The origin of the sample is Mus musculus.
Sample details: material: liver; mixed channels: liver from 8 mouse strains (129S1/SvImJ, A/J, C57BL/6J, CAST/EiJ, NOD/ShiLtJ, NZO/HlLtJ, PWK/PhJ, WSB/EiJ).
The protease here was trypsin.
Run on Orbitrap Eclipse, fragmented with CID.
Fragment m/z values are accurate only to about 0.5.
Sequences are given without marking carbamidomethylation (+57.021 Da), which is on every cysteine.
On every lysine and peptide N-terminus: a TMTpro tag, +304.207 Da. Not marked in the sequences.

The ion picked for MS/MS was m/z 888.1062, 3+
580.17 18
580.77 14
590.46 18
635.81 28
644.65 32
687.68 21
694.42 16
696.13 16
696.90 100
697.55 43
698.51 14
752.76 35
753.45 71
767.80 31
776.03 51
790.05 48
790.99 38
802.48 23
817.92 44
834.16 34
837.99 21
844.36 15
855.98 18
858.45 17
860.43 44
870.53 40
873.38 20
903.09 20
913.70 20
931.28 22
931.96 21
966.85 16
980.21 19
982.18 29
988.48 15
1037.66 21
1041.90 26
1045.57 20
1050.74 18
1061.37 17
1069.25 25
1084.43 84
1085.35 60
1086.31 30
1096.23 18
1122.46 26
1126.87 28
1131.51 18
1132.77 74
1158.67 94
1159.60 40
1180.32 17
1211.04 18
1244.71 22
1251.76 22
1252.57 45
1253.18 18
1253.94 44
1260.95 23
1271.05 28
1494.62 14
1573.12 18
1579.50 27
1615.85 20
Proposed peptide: NGNPN[Deamidated]GEGLPHWPEYDEK
Conf.: probable, 85%
Other contenders: N[Deamidated]GNPNGEGLPHWPEYDEK, unlikely, 5%
Localization is not certain.
Mods: deamidation on N5 | Monoisotopic mass: 2661.2956 Da | Error: +0.4 ppm | Intensity explained: 34% | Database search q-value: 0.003 | Residues the ladder does not order: G2-N3, P4-N5, G6-E7, P10-H11, P13-E14, Y15-D16, E17-K18
Labelled peaks for the first candidate: {"580.17": "b9²⁺ or y2", "590.46": "b3", "696.90": "b11²⁺", "752.76": "y9²⁺", "790.05": "b12²⁺", "802.48": "b5", "837.99": "y11²⁺", "858.45": "y4", "931.28": "y13²⁺", "988.48": "b7 or y14²⁺", "1041.90": "b16²⁺", "1045.57": "b8", "1084.43": "y6", "1085.35": "y6 M+1", "1122.46": "y17²⁺", "1158.67": "b9", "1159.60": "b9 M+1"}